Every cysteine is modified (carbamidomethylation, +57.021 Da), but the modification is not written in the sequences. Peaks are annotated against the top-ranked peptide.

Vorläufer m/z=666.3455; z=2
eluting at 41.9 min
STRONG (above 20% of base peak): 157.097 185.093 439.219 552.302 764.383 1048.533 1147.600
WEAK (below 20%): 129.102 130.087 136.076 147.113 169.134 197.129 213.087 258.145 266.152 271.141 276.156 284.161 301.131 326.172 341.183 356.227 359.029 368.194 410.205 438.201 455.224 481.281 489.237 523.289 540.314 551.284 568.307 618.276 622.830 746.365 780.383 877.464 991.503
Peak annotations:
* 147.113 = y1 +K
* 276.156 = y2 +E
* 439.219 = y3 +Y
* 552.302 = y4 +I
* 764.383 = y6 +PD
* 877.464 = y7 +I
* 991.503 = y8 +N
* 1048.533 = y9 +G
* 1147.600 = y10 +V
* 622.830 = y11^2 +P
* 185.093 = b2 +SP
* 284.161 = b3 +V
* 341.183 = b4 +G
* 455.224 = b5 +N
* 568.307 = b6 +I
* 780.383 = b8 +PD
* 129.102 = y1-H2O
* 130.087 = y1-NH3
* 258.145 = y2-H2O
* 746.365 = y6-H2O
* 266.152 = b3-H2O
* 438.201 = b5-NH3
* 551.284 = b6-NH3
* 157.097 = a2
* 540.314 = a6
* 169.134 = internal PV-CO
* 197.129 = internal PV
* 213.087 = internal PD
* 271.141 = internal VGN
* 326.172 = internal IPD
* 368.194 = internal PVGN
* 489.237 = internal PDIY
* 618.276 = internal PDIYE
* 136.076 = Y immonium
Proposed peptide: SPVGNIPDIYEK
Conf.: 99%
Other contenders: none close
Mods: none | Elemental formula: C60H94N14O20 | Monoisotopic mass: 1330.6769 Da | Cleavages seen: 10 of 11 | Protein match: Dual specificity protein phosphatase 21 (DUSP21, Q9H596) | Species: Homo sapiens | Precursor neutral mass: 1330.676 Da

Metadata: Sample from Homo sapiens. Precursors were fragmented using HCD.